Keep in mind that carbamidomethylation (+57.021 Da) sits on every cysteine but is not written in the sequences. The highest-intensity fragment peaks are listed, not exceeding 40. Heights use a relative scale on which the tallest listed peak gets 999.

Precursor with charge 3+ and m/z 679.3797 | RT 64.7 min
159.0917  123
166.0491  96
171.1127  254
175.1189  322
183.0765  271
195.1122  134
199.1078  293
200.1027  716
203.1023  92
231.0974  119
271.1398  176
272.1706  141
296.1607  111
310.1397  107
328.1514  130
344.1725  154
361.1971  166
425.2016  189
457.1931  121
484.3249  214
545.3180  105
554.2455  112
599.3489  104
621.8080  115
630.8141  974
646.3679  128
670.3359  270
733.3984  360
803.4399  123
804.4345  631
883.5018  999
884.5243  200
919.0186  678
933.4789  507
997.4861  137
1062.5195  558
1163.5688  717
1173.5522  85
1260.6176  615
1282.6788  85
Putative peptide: AQAPSLRIPGLEGFDIVPR (fairly confident)
Modified residues: none | Elemental formula: C92H150N26O26 | Bond coverage: 7 of 18 | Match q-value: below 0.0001
Labelled peaks: y1 at 175.1189, b2-NH3 at 183.0765, b2 at 200.1027, b3 at 271.1398, y2 at 272.1706, y4 at 484.3249, y5 at 599.3489, y7 at 803.4399, y16^2+ at 883.5018, y17^2+ at 919.0186

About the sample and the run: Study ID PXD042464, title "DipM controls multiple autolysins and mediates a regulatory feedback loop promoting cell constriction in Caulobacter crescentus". Sample species: Caulobacter vibrioides. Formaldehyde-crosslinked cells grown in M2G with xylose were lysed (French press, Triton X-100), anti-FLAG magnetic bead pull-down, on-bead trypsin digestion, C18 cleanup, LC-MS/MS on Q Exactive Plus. Sample details: strain: NA1000 derivative; material: cells; extract: anti-FLAG co-immunoprecipitation after formaldehyde crosslinking. Proteins were subjected to digestion with trypsin. Note that the data were acquired on Q Exactive Plus with HCD fragmentation.